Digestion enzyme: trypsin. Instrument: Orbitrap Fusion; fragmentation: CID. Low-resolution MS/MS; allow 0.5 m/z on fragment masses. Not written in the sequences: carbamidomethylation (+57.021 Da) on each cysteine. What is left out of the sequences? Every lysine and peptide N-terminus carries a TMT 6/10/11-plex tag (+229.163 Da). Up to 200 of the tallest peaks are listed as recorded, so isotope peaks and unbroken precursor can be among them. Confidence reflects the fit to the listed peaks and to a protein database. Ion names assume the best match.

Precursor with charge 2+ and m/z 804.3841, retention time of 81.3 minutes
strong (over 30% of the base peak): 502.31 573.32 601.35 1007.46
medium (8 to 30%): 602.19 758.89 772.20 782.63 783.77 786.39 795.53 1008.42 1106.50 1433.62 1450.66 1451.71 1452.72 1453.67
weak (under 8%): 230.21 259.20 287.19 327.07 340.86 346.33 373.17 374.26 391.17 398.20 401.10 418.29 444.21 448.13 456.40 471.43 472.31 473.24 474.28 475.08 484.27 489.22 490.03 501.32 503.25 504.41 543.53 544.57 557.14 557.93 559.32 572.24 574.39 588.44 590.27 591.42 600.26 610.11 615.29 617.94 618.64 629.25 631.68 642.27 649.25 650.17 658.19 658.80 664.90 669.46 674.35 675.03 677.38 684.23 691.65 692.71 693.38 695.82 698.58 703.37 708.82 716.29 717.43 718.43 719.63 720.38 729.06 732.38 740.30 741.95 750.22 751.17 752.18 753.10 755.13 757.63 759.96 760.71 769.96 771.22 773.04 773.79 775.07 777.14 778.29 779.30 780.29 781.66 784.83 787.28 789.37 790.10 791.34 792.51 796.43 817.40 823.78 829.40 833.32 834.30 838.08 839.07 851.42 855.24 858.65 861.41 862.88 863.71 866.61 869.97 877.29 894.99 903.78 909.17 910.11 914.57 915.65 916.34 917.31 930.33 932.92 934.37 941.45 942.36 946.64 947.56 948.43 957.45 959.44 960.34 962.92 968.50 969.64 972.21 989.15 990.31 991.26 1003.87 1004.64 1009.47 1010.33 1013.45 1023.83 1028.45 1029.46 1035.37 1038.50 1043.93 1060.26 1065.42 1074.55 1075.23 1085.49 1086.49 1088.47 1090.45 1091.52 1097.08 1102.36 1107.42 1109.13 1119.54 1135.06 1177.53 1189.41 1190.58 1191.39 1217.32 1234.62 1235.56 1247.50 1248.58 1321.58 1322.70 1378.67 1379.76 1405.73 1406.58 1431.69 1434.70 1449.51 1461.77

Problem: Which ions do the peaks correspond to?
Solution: y3 = 418.29, y4 = 489.22, y5 = 649.25, y8 = 1007.46, y9 = 1106.50, y10 = 1234.62, y11 = 1321.58, b1 = 287.19, b2 = 374.26, b3 = 502.31, b4 = 601.35, b7 = 959.44, b8 = 1119.54, b9 = 1190.58, b10 = 1247.50, b11 = 1433.62, b3-H2O = 484.27, a2 = 346.33, a3 = 474.28, a4 = 573.32, parent-H2O(2+) = 795.53, b3 iso1 = 503.25, b4 iso1 = 602.19, y5 iso1 = 650.17, b7 iso1 = 960.34, y8 iso1 = 1008.42, y9 iso1 = 1107.42, b9 iso1 = 1191.39, y10 iso1 = 1235.56, b10 iso1 = 1248.58, y11 iso1 = 1322.70, b11 iso1 = 1434.70

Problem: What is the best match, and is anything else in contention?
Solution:
1. GSQVPTCCAGWR (prob. 0.99)

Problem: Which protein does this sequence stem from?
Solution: Scavenger receptor class F member 2 (SCARF2, Q96GP6), residues 58 to 69.

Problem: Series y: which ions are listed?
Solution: y3, y4, y5, y8, y9, y10 and y11.

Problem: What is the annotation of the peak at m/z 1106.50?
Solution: m/z 1106.50 is y9: the last 9 residues (VPTCCAGWR), charge 1+.